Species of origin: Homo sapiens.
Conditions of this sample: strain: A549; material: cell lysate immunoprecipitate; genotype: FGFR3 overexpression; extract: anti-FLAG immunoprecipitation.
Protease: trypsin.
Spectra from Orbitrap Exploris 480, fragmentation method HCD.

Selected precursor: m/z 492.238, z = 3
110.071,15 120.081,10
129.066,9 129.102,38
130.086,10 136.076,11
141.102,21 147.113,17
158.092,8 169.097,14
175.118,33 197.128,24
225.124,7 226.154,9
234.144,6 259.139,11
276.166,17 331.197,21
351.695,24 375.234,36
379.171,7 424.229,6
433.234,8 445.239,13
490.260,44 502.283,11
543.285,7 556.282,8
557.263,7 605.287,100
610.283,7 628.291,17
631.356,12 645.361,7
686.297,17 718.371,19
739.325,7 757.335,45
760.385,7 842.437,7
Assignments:
m/z 175.12: y1 +R
m/z 276.17: y2 +T
m/z 375.23: y3 +V
m/z 490.26: y4 +D
m/z 605.29: y5 +D
m/z 718.37: y6 +I
m/z 169.10: b2 +AP
m/z 628.29: b6
m/z 757.34: b7 +E
m/z 379.17: b7²⁺
m/z 158.09: y1-NH3
m/z 259.14: y2-NH3
m/z 610.28: b6-H2O
m/z 739.33: b7-H2O
m/z 141.10: a2
m/z 226.15: internal-PK
m/z 686.30: internal-PKDSEE
Leading candidate: APKDSEEIDDVTR
Chance of being right: 99%
Molecular formula: C60H99N17O26; Matched intensity: 59%; Backbone bonds with an ion: 8 of 12; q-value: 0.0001; Neutral mass: 1473.692 Da; Order not shown by the fragments: A1-P2, K3-E6